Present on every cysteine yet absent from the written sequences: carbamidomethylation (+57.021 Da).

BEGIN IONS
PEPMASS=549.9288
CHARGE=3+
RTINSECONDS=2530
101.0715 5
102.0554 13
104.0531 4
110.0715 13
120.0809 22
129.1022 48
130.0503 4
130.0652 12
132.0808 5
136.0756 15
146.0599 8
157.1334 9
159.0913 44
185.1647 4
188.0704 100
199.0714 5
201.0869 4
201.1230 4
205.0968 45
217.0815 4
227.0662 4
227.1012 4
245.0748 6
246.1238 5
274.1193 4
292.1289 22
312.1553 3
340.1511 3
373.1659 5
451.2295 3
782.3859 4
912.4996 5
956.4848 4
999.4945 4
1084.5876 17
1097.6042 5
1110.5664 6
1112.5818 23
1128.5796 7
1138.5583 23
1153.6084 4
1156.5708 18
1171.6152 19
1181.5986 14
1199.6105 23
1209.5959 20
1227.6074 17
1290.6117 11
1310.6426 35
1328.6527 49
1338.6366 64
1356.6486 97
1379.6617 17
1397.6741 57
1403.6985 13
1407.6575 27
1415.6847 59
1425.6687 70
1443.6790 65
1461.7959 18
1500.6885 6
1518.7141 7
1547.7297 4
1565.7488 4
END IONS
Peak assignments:
101.0715  imm(Q)
102.0554  a1
159.0913  imm(W)
201.0869  int. AE
205.0968  y1
217.0815  a2
227.0662  b2-H2O
245.0748  b2
274.1193  y2-H2O
292.1289  y2
340.1511  b3-H2O
782.3859  b7-H2O
956.4848  b8
1128.5796  a10
1138.5583  b10-H2O
1156.5708  b10
1199.6105  a11
1209.5959  b11-H2O
1227.6074  b11
1290.6117  y11
1328.6527  a12
1338.6366  b12-H2O
1356.6486  b12
1403.6985  y12
1415.6847  a13
1425.6687  b13-H2O
1443.6790  b13
1518.7141  y13
Potential peptides:
  EDIAQRSRAEAESW [0.99]
Modified residues: none; Matched intensity: 57%; Stretches of unproven order: A4-R8, A9-E10

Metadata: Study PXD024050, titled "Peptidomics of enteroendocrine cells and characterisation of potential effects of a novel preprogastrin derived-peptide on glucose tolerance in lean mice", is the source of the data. Sample from Mus musculus. These are peptides measured without any protease digest. Instrument for these spectra: Q Exactive.